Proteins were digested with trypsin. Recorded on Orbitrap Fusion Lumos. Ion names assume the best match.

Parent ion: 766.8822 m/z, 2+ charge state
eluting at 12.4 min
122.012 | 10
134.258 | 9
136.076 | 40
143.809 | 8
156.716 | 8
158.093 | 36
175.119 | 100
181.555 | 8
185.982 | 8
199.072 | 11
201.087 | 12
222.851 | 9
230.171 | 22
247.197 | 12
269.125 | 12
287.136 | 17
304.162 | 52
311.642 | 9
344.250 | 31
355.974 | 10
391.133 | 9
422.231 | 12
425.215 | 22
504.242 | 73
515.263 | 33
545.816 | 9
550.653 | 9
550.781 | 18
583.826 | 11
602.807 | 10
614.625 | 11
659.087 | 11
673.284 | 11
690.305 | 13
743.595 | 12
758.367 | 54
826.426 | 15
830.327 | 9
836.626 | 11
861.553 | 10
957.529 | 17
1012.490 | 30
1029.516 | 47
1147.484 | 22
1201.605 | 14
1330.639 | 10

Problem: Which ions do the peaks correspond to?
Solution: {"158.093": "y1-NH3", "175.119": "y1", "201.087": "int. EA", "230.171": "tag ion", "287.136": "y2-NH3", "304.162": "y2", "422.231": "b5²⁺", "504.242": "y4", "515.263": "b7²⁺", "550.781": "b8²⁺", "673.284": "y6-NH3", "690.305": "y6", "758.367": "prec-NH3²⁺", "826.426": "b5-NH3", "1012.490": "b7-NH3", "1029.516": "b7", "1147.484": "y10"}

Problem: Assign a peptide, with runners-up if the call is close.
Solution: (+229.16)-RAQEEADAEER [99%]

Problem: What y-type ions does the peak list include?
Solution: y1, y2, y4, y6 and y10.